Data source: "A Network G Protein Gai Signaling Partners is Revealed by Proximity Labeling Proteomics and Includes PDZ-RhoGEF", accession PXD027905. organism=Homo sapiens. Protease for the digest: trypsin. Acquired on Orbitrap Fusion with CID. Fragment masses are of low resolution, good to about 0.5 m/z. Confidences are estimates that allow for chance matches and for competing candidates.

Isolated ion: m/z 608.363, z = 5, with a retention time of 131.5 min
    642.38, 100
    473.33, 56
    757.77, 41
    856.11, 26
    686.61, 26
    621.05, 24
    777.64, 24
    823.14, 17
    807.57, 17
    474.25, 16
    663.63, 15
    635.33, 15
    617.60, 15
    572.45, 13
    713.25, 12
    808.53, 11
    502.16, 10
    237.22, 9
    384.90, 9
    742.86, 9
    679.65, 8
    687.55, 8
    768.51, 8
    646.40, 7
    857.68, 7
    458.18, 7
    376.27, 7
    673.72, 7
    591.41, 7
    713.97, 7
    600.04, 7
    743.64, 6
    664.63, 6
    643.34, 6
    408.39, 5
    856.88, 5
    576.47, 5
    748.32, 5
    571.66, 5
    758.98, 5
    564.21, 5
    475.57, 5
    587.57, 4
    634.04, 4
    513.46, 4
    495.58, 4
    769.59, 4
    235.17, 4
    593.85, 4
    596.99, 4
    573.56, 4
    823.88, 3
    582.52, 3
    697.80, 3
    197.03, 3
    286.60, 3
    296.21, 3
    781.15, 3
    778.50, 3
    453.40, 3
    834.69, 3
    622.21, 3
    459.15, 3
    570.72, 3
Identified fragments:
| m/z | ion |
|---|---|
| 376.27 | y1 |
| 473.33 | y2 |
| 237.22 | y2++ |
| 572.45 | y3 |
| 384.90 | y5++ |
| 502.16 | y7++ |
| 663.63 | y10++ |
| 713.25 | y11++ |
| 777.64 | y12++ |
| 458.18 | b2 |
| 621.05 | b7++ |
| 686.61 | b8++ |
| 742.86 | b9++ |
| 807.57 | b10++ |
| 679.65 | b14+++ |
| 757.77 | b16+++ |
| 823.14 | b18+++ |
| 856.11 | b19+++ |
| 459.15 | b2 M+1 |
| 474.25 | y2 M+1 |
| 573.56 | y3 M+1 |
ID: [TMT6plex]-LDK[TMT6plex]PLTNMLEVVSHPHPVVPK[TMT6plex], high, 99%
Share of listed intensity explained: 52%
Protein match: A-kinase anchor protein 13 (AKAP13, Q12802)
Observed mass: 3036.779 Da
Order taken from the database: L1-D2, K3-N7, V12-H14, P15-H16, P17-V18